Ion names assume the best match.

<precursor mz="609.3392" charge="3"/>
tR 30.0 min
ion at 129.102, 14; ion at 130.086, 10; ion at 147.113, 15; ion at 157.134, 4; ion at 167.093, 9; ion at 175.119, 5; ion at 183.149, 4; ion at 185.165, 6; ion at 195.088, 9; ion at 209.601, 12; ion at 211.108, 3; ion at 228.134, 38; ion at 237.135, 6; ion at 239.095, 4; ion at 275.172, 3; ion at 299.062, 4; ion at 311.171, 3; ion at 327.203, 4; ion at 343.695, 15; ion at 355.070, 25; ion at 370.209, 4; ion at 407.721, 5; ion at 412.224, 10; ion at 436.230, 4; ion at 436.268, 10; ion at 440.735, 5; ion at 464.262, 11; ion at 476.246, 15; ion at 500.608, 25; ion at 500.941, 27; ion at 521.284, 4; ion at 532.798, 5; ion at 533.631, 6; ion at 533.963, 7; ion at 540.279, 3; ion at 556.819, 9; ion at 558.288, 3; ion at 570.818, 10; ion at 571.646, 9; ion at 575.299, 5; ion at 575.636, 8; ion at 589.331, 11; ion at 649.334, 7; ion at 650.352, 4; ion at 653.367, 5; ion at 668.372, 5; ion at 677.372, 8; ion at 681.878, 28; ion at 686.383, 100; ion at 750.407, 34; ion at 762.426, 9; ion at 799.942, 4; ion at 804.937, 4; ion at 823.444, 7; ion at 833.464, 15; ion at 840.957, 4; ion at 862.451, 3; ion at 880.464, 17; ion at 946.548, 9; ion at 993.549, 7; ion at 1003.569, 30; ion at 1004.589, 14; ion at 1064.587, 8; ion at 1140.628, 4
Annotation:
147.113 y1
275.172 y3
476.246 y6
589.331 y7
686.383 y8
343.695 y8^2
823.444 y9
412.224 y9^2
880.464 y10
440.735 y10^2
993.549 y11
1064.587 y12
532.798 y12^2
653.367 y15^2
681.878 y16^2
750.407 y17^2
500.608 y17^3
799.942 y18^2
533.631 y18^3
571.646 y19^3
228.134 b2
327.203 b3
464.262 b4
521.284 b5
762.426 b8
833.464 b9
946.548 b10
1003.569 b11
1140.628 b12
570.818 b12^2
804.937 b18^2
129.102 y1-18
130.086 y1-17
668.372 y8-18
862.451 y10-18
211.108 b2-17
436.268 a4
167.093 internal HG-28
195.088 internal HG
237.135 internal VH
500.941 y17^3 iso1
533.963 y18^3 iso1
Rank 1: LNVHGGAIALGHPLGGSGAK
Match confidence: 99%
Elemental formula: C80H132N26O23
Precursor mass error: -0.1 ppm
Explained intensity: 80%
Bonds covered: 15 of 19
Protein's organism: Cupriavidus necator
Residues whose order the peaks leave open: G6-I8, G15-S17

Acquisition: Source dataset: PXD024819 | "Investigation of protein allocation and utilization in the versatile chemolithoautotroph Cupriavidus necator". Source organism: Cupriavidus necator H16. Experimental condition: strain: H16 (DSM 428); genome: GCA_000009285.2; material: whole cells; setting: chemostat steady state; medium: minimal medium, ammonium limitation (fructose carbon source); dilution rate: 0.25 per hour. enzyme=trypsin. Note that the data were acquired on Q Exactive HF with HCD fragmentation.